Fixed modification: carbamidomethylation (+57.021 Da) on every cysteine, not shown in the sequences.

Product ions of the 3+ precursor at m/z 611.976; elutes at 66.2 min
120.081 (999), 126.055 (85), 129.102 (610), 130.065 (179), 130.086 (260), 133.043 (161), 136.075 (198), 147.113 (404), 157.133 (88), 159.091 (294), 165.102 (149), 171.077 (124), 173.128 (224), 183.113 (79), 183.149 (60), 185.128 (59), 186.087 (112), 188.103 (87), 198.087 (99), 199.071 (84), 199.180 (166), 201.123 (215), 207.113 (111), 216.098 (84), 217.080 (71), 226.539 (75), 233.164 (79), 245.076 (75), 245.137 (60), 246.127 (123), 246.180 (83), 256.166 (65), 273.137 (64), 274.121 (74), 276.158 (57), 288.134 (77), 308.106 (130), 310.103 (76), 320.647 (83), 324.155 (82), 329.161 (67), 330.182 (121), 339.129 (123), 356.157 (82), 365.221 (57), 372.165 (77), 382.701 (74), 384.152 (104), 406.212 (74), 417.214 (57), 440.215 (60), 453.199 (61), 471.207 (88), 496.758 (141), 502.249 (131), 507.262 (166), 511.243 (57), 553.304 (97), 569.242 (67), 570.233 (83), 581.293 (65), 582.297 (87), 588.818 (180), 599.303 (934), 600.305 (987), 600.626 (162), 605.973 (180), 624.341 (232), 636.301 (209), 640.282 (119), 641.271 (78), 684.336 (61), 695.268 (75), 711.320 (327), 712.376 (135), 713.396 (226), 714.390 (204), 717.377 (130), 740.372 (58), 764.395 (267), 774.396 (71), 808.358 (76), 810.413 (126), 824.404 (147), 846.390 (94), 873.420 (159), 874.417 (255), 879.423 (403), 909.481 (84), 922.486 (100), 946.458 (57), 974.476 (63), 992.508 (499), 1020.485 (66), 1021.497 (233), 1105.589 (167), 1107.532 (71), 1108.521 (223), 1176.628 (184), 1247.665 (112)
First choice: QSANWAAILDKETCVK
Chance of being right: 99%
Elemental formula: C79H128N22O26S
Matched intensity: 41%
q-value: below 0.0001
Source protein: ABC-type dipeptide transport system, periplasmic component (Ferpe_0761, H9UBI5)
Residues: 208-223
Organism: Fervidobacterium pennivorans
Measured neutral mass: 1832.906 Da
What each peak is: 129.102 y1-H2O; 992.508 y8; 147.113 y1; 879.423 y7; 711.320 b7-H2O; 159.091 imm W; 764.395 y6; 130.086 y1-NH3; 624.341 y11 2+; 636.301 y5; 1176.628 y10; 588.818 y10 2+; 605.973 parent-H2O 3+; 1105.589 y9; 507.262 y4; 133.043 imm C(cam); 824.404 b8-H2O; 496.758 y8 2+; 717.377 y12 2+; 640.282 b6-H2O; 1247.665 y11; 384.152 b4-NH3; 198.087 b2-H2O; 553.304 y9 2+; 188.103 a2; 216.098 b2; 199.071 b2-NH3; 246.180 y2; 570.233 b5-NH3; 641.271 b6-NH3; 372.165 int. ANW; 406.212 y3; 382.701 y6 2+; 774.396 y13 2+; 329.161 int. WAA; 569.242 b5-H2O; 256.166 int. AAI; 440.215 y7 2+

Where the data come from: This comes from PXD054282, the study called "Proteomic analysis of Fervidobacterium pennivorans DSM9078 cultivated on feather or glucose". The sample material stems from Fervidobacterium pennivorans DSM 9078. The sample: strain: DSM 9078; genome: CP003260. Enzyme used for proteolysis: trypsin. The experiment used Orbitrap Exploris 480 as its mass spectrometer.